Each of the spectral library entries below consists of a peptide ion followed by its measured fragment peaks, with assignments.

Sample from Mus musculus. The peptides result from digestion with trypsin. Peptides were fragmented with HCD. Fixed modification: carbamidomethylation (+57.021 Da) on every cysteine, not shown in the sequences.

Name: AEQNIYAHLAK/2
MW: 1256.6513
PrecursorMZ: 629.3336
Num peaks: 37
129.102 13 y1-H2O
131.070 12
141.290 15
141.599 11
147.113 16 y1
169.521 13
173.093 61 a2
173.431 85
173.450 44
178.053 14
201.088 29 b2
210.025 100
240.097 13
243.110 20 int. QN
251.150 25 int. HL
257.597 14
372.166 19 int. YAH
396.736 14
464.232 18
468.293 55 y4
485.251 38 int. IYAH
512.260 16
520.289 18
520.789 19
539.331 44 y5
556.284 25 b10^2
612.320 25
702.394 98 y6
712.383 35
815.486 24 y7
816.481 25
929.518 70 y8
940.482 17
1032.294 18
1040.548 29 y9-NH3
1105.986 16
1165.664 18
Match confidence: 0.99

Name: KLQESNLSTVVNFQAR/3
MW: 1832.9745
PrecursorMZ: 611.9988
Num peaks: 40
120.080 9 Imm-F
129.102 15
136.075 10
173.438 75
175.119 13 y1
176.020 26
178.015 18
178.053 21
187.043 20
188.044 8
194.030 10
210.025 16
416.265 24
454.205 9
462.464 9
492.254 8
521.283 27 y4
529.344 30
635.326 73 y5
644.373 32
674.269 9
689.270 9
690.574 8
700.364 38 b6
734.395 100 y6
760.458 12
772.437 19
813.445 24 b7
833.461 22 y7
882.466 9 b8-H2O
883.479 11
900.486 10 b8
901.475 25
906.397 25
934.517 31 y8
983.518 21 b9-H2O
985.514 15
1001.498 14
1021.565 11
1030.518 18
Match confidence: 0.99

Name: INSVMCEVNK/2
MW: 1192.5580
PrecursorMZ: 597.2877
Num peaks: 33
129.101 18 y1-H2O
141.101 13
147.112 12 y1
160.042 10
166.583 9
173.442 100
174.624 8
178.053 9
180.049 9
182.697 10
182.717 8
183.112 25
197.781 9
200.141 12 a2
200.872 10
210.025 11
211.108 14 b2-NH3
228.135 27 b2
261.156 26 y2
297.155 29 b3-H2O
315.168 15 b3
360.228 17 y3
369.214 13
384.062 13
421.122 24 int. MCE
455.391 11
483.178 18
520.190 18 int. VMCE
649.301 38 y5
780.336 78 y6
879.398 20 y7
966.447 61 y8
1080.484 29 y9
Match confidence: 0.99

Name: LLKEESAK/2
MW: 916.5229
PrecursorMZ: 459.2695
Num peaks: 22
129.103 64 y1-H2O
130.086 14 y1-NH3
145.849 5
147.113 20 y1
172.344 7
173.436 42
199.181 53 a2
218.151 8 y2
225.042 6
239.093 7
286.089 7
305.183 19 y3
338.689 7
346.186 16 y6^2
416.220 8 y4-H2O
434.223 15 y4
545.259 21 y5-H2O
563.267 67 y5
673.348 8 y6-H2O
674.360 7
691.364 100 y6
804.450 40 y7
Match confidence: 0.99